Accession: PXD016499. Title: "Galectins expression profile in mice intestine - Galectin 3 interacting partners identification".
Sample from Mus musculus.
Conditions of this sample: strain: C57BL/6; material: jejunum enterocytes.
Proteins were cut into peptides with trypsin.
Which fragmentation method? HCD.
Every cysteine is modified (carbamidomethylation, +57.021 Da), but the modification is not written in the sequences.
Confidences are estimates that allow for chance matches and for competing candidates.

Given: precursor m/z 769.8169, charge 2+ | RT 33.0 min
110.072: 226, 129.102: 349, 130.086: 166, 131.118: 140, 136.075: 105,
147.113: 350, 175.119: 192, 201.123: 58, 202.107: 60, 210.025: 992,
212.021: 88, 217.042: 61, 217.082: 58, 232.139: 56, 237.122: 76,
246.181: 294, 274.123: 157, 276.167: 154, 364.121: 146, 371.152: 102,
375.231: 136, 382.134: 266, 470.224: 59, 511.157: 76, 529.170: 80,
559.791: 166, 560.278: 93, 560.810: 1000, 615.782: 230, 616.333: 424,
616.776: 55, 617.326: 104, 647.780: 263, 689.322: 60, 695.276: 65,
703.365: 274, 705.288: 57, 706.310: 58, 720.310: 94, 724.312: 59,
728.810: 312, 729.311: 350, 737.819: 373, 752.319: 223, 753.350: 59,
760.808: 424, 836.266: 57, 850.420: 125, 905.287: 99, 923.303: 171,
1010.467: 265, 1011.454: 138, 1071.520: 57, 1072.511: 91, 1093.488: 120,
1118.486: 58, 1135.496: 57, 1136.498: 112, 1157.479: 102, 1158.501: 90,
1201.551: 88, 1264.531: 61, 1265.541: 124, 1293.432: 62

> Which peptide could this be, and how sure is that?
EN[Deamidated]HM[Oxidation]CFSPGSEVK
Estimated confidence: 99%

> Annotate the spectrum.
y6 at 616.33; p-H2O++ at 760.81; p-CH4SO++ at 737.82; y1 at 147.11; y1-H2O at 129.10; y2 at 246.18; y7 at 703.37; b3 at 382.13; y9 at 1010.47; y11++ at 647.78; y11-CH4SO++ at 615.78; imm(H) at 110.07; b7 at 923.30; y1-NH3 at 130.09; b3-H2O at 364.12; y3 at 375.23; y8 at 850.42; y10 at 1157.48; b7-H2O at 905.29; b4 at 529.17; b4-H2O at 511.16; b11 at 1293.43; int PGSEV at 470.22; a2 at 217.08; y12++ at 705.29; b6 at 836.27